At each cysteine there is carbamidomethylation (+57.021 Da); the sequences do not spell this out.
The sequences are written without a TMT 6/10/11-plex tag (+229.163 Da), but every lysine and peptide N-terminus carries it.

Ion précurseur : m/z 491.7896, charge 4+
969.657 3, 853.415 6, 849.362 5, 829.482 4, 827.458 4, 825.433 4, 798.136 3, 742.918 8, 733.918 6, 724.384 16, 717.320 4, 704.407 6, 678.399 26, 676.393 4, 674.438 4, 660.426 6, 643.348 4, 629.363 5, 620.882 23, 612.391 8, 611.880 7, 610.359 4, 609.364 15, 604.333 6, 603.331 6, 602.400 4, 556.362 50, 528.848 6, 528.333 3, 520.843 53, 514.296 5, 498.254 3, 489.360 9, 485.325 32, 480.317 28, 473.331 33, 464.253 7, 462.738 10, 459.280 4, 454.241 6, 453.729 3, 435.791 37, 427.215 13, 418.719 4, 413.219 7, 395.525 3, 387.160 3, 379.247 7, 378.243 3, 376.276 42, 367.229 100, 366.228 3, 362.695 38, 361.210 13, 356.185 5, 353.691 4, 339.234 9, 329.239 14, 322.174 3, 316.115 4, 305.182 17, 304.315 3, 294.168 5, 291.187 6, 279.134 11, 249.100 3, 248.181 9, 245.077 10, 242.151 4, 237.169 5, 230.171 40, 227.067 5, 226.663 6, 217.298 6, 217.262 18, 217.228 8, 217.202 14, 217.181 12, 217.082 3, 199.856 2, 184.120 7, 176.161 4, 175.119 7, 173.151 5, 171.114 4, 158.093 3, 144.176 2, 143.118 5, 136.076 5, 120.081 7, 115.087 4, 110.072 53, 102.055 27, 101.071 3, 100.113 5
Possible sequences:
  HIEDEAAVLQRPK, 0.99
Chemical formula: C81[13C]8H148N22[15N]2O25
Explained intensity: 70%
Cleavages seen: 11 of 12
Residues the ladder does not order: Q10-R11
Annotation:
mz,ion
376.276,y1
473.331,y2
237.169,y2++
379.247,y4++
435.791,y5++
485.325,y6++
520.843,y7++
556.362,y8++
620.882,y9++
678.399,y10++
742.918,y11++
367.229,b1
184.120,b1++
480.317,b2
609.364,b3
305.182,b3++
724.384,b4
362.695,b4++
427.215,b5++
462.738,b6++
498.254,b7++
604.333,b9++
611.880,y9-H2O++
733.918,y11-H2O++
353.691,b4-H2O++
453.729,b6-H2O++
339.234,a1
143.118,internal AV-CO
171.114,internal AV
217.082,internal ED-CO
227.067,internal ED-H2O
242.151,internal LQ
245.077,internal ED
316.115,internal DEA
101.071,Q immonium
102.055,E immonium
110.072,H immonium
230.171,cleaved tag

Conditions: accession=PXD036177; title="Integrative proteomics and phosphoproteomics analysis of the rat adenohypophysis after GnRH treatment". The biological source of the sample is Rattus norvegicus. Sample conditions: material: adenohypophysis; multiplexed conditions: negative control and GnRH (gonadorelin) treated. Protease for the digest: trypsin. The instrument in this experiment was Q Exactive HF; ions were fragmented by HCD.